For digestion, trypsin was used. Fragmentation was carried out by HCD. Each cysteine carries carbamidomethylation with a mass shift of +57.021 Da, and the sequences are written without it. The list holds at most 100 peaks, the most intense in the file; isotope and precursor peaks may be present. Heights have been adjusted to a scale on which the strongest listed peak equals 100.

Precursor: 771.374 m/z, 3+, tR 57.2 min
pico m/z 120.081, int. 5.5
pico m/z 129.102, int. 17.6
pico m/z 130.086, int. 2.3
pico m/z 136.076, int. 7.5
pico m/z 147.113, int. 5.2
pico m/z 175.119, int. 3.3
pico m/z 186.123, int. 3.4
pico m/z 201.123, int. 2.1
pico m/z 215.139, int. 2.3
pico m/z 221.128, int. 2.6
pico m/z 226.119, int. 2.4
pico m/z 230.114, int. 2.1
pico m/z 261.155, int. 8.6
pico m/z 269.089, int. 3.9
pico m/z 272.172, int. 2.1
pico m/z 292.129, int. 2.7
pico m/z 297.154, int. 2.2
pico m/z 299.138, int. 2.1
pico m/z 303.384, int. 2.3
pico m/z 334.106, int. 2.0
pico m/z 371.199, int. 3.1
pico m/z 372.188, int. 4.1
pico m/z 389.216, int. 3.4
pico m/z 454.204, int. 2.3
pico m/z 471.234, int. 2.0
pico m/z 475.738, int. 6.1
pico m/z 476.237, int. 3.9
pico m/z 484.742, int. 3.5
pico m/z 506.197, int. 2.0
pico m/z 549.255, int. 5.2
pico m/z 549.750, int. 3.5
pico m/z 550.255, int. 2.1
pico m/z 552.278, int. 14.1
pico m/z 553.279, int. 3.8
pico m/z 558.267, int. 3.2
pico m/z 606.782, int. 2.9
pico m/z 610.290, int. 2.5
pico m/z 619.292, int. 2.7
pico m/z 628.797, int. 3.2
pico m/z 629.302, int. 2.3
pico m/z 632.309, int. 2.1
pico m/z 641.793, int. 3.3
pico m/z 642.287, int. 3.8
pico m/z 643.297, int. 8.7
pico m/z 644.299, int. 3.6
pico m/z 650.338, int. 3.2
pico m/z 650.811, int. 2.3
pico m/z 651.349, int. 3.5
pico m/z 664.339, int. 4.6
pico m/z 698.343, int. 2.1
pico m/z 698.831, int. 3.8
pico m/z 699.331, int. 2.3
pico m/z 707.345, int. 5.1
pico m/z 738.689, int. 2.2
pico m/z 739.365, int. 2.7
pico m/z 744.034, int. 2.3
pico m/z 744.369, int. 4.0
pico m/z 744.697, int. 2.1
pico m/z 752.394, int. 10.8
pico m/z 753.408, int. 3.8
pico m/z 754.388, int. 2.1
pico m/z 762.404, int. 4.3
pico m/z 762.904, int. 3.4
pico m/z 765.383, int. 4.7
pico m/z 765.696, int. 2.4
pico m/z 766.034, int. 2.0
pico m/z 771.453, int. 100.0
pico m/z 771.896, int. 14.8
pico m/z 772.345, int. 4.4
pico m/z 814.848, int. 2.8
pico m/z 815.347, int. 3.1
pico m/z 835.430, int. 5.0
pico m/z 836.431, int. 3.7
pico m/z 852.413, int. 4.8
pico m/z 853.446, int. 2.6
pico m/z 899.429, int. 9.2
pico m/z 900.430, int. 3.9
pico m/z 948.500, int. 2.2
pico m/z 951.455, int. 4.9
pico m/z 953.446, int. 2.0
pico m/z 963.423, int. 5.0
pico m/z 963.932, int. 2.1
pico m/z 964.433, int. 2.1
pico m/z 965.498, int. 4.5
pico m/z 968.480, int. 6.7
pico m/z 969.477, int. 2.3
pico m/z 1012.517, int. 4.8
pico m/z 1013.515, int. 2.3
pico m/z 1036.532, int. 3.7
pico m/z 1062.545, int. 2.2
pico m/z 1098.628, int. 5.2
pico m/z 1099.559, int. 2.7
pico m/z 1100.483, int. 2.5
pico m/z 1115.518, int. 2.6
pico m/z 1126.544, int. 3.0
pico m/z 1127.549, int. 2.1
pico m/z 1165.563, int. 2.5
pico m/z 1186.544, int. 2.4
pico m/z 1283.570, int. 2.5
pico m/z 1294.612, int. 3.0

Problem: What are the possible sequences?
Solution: QEGRPITADM(ox)ANLM(ox)TVYQNK
Certainty: very high

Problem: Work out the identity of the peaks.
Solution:
mz,ion
147.113,y1
261.155,y2
389.216,y3
552.278,y4
651.349,y5
752.394,y6
899.429,y7
1012.517,y8
1126.544,y9
471.234,b4
853.446,b8
968.480,b9
484.742,b9 2+
1115.518,b10
558.267,b10 2+
1186.544,b11
650.811,b12 2+
707.345,b13 2+
129.102,y1-H2O
130.086,y1-NH3
372.188,y3-NH3
454.204,b4-NH3
664.339,b6-NH3
835.430,b8-H2O
951.455,b9-NH3
475.738,b9-H2O 2+
549.255,b10-H2O 2+
1283.570,b12-NH3
641.793,b12-H2O 2+
642.287,b12-NH3 2+
698.343,b13-H2O 2+
698.831,b13-NH3 2+
953.446,b17-H2O 2+
230.114,a2
765.383,parent-H2O 3+
765.696,parent-NH3 3+
201.123,internal-TV
215.139,internal-IT
292.129,internal-YQ
334.106,internal-ADM(ox)
136.076,imm Y
476.237,b9-H2O 2+ isotope
553.279,y4 isotope
699.331,b13-NH3 2+ isotope
766.034,parent-NH3 3+ isotope
836.431,b8-H2O isotope
900.430,y7 isotope
969.477,b9 isotope
1013.515,y8 isotope
1127.549,y9 isotope

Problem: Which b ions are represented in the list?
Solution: b4, b8, b9, b10, b11, b12 and b13.